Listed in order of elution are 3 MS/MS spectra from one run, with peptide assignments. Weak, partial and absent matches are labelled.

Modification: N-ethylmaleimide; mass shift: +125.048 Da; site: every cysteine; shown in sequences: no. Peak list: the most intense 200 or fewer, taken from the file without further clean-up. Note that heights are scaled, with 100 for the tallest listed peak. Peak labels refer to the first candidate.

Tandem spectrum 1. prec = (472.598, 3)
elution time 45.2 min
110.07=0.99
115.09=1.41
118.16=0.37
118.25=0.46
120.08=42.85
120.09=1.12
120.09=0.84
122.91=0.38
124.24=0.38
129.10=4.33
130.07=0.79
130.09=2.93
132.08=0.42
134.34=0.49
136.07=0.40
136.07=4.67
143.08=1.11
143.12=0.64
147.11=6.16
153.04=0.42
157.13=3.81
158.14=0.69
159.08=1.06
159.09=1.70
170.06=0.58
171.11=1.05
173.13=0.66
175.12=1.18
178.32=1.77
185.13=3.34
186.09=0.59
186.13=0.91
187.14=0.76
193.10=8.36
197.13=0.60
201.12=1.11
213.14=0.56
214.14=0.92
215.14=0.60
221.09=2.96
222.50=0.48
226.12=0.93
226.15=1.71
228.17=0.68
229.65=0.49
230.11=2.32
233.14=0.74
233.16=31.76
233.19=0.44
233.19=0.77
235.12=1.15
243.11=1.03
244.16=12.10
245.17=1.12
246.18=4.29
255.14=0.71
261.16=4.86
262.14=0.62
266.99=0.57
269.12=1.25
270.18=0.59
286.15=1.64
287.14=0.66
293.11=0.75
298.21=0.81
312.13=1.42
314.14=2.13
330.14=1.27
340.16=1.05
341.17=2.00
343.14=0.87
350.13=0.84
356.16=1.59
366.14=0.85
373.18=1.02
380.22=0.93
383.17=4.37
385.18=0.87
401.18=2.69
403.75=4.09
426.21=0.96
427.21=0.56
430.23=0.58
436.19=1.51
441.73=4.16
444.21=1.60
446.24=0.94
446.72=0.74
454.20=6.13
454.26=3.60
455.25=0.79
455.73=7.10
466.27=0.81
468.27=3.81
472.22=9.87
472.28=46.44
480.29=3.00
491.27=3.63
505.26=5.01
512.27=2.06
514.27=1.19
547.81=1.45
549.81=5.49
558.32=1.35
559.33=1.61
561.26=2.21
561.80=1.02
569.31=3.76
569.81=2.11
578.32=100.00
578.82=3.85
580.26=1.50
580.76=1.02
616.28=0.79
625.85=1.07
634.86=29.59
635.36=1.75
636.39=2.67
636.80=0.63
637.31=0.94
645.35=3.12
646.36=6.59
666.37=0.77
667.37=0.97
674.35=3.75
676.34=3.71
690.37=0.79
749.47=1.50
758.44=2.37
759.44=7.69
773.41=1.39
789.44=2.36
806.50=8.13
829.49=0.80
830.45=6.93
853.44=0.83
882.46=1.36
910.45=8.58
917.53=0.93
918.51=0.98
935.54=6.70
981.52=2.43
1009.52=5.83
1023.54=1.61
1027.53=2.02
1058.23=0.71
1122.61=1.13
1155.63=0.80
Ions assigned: 147.11 = y1 +K, 246.18 = y2 +V, 480.29 = y4 +PH, 636.39 = y5 +R, 749.47 = y6 +L, 806.50 = y7 +G, 403.75 = y7²⁺, 935.54 = y8 +E, 468.27 = y8²⁺, 549.81 = y9²⁺ +Y, 1155.63 = y10 +G, 578.32 = y10²⁺, 634.86 = y11²⁺ +L, 261.16 = b2 +FL, 129.10 = y1-H2O, 130.09 = y1-NH3, 228.17 = y2-H2O, 917.53 = y8-H2O, 918.51 = y8-NH3, 569.31 = y10-H2O²⁺, 625.85 = y11-H2O²⁺, 233.16 = a2, 143.12 = LG-CO internal, 171.11 = LG internal, 193.10 = GY-CO internal, 221.09 = GY internal, 235.12 = PH internal, 293.11 = YE internal, 350.13 = GYE internal, 110.07 = Imm-H, 120.08 = Imm-F, 136.07 = Imm-Y, 578.82 = y10²⁺ M+1, 635.36 = y11²⁺ M+1
Peptide: FLGYEGLRPHVK (confidence 99%)
Intensity explained: 54% | Species: Rhodotorula toruloides | Precursor neutral mass: 1414.772 Da

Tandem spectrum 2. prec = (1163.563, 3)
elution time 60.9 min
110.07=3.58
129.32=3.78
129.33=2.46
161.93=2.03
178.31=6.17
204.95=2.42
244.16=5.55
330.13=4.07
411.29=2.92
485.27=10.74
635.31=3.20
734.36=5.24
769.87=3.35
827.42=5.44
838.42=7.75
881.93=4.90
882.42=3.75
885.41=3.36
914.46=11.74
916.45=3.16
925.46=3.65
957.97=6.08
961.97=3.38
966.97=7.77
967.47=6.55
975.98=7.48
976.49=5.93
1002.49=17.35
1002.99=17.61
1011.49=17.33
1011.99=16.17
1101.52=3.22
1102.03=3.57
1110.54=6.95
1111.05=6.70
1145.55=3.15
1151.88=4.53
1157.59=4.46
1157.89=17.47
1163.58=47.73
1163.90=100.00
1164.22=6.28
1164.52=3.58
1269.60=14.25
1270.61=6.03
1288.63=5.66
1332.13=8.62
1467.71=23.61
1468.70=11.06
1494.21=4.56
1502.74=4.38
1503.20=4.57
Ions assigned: 244.16 = y2 +PK, 485.27 = y5 +PGS, 827.42 = y9, 1269.60 = y14, 635.31 = y14²⁺, 1467.71 = y16 +PT, 734.36 = y16²⁺, 769.87 = y17²⁺ +A, 330.13 = b3 +[+42.0106]-ADT, 914.46 = b8, 838.42 = b15²⁺, 881.93 = b16²⁺ +S, 975.98 = b18²⁺ +ST, 1110.54 = b21²⁺ +APT, 916.45 = b17-H2O²⁺, 966.97 = b18-H2O²⁺, 1002.49 = b19-H2O²⁺, 1494.21 = b30-NH3²⁺, 1157.89 = parent-NH3³⁺, 110.07 = Imm-H, 967.47 = b18-H2O²⁺ M+1, 1002.99 = b19-H2O²⁺ M+1, 1111.05 = b21²⁺ M+1, 1270.61 = y14 M+1, 1468.70 = y16 M+1
Peptide: [+42.0106]-ADTIDSLRPPLTTHDSSTAPTPSGSNPSSAPGSPK (confidence 90%)
Intensity explained: 44% | Species: Rhodotorula toruloides | Precursor neutral mass: 3487.667 Da

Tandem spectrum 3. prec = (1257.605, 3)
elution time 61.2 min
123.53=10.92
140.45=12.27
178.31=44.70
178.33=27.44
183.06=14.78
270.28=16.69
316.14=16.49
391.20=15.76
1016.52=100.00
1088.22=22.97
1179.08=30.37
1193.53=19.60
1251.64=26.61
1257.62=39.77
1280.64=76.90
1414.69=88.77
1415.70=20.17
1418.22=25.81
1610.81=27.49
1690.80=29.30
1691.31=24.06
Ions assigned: 1016.52 = y9, 1414.69 = y13, 1610.81 = y15 +PV, 1280.64 = y25²⁺, 1418.22 = y28²⁺ +GAF, 1690.80 = y35²⁺, 391.20 = b3 +QYV, 1179.08 = b25²⁺, 1193.53 = b13-H2O, 1415.70 = y13 M+1, 1691.31 = y35²⁺ M+1
Peptide: QYVGSSGGEAGAFPGQGHTLTGTPVPTEAPPAEANYVR (confidence 60%)
Precursor neutral mass: 3769.793 Da

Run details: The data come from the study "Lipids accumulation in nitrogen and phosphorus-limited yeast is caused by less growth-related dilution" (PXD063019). Species in the dataset: Yarrowia lipolytica and Rhodotorula toruloides. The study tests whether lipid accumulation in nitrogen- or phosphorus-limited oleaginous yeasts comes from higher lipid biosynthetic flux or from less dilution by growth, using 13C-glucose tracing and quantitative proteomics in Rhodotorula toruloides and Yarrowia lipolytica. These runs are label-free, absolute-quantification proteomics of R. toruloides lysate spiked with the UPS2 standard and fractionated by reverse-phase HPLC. Sample conditions: strain: IFO0880; material: cells; method: label-free data-dependent acquisition, Orbitrap Fusion Lumos. Digestion: trypsin. Fragmentation used: HCD.